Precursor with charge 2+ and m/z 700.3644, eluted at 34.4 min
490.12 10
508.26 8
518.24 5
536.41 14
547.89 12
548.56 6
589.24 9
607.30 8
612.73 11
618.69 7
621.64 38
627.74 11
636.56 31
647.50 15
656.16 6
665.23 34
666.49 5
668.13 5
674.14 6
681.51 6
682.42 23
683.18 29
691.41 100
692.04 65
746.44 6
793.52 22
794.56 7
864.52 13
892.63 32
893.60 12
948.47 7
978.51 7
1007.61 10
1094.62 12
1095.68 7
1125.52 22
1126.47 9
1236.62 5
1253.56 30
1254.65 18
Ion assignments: 536.41 is y4; 793.52 is y6; 892.63 is y7; 1007.61 is y8; 1094.62 is y9; 547.89 is y9++; 621.64 is y10++; 508.26 is b5; 607.30 is b6; 864.52 is b8; 978.51 is b9; 1125.52 is b10; 1253.56 is b11; 589.24 is b6-H2O; 1236.62 is b11-NH3; 490.12 is b5-H2O or b9++; 665.23 is y11++ or y5; 691.41 is parent-H2O++; 794.56 is y6 iso1; 893.60 is y7 iso1; 1095.68 is y9 iso1; 1126.47 is b10 iso1; 1254.65 is b11 iso1
Proposed peptide: ASFSDVKENFKK (0.99)
Mods: none
Precursor error: -0.1 ppm
Matched intensity: 64%
Bond coverage: 9 of 11

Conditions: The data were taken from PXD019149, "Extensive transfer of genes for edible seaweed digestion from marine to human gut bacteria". Taxonomy: Bacteroides thetaiotaomicron. The sample: strain: 3731. The digestion used trypsin. Fragmentation by CID; spectra measured on LTQ Orbitrap Classic. Fragment masses are of low resolution, good to about 0.5 m/z.